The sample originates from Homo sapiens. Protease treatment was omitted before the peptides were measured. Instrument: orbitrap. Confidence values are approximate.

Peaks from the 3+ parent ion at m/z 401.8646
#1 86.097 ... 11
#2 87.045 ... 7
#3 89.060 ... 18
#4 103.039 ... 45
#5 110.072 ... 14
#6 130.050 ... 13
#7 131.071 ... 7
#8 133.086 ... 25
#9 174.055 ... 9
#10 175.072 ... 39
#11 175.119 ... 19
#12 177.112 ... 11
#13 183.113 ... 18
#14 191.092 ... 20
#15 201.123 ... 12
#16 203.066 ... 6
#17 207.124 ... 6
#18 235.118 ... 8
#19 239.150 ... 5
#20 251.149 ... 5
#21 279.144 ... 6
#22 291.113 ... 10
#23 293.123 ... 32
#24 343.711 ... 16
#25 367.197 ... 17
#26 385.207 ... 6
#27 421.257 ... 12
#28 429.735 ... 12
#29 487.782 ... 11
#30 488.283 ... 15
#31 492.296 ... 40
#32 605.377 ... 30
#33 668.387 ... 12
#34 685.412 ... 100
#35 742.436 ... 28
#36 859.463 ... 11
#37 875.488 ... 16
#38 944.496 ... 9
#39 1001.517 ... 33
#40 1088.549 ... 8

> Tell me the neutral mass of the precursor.
It is 1202.572 Da, since (m/z − 1.00728) × 3 gives that value.

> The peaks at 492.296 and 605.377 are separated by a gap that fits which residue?
The gap is 113.081, which matches leucine or isoleucine (L/I), residue mass 113.084.

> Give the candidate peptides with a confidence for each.
DSGSDHLAFVR, probability 99%

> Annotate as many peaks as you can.
86.097 (imm L/I); 110.072 (imm H); 175.072 (a2); 175.119 (y1); 203.066 (b2); 421.257 (y3); 492.296 (y4); 605.377 (y5); 742.436 (y6); 944.496 (y8); 1001.517 (y9); 1088.549 (y10)

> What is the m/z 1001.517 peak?
Ion y9 is the peak at m/z 1001.517: the last 9 residues (GSDHLAFVR), charge 1+.

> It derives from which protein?
ATP-dependent RNA helicase DHX30 (DHX30, Q7L2E3), residues 931 to 941.

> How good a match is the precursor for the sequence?
m/z calculated: 401.8633. Resulting error: +3.3 ppm.

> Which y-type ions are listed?
y1, y3, y4, y5, y6, y8, y9 and y10.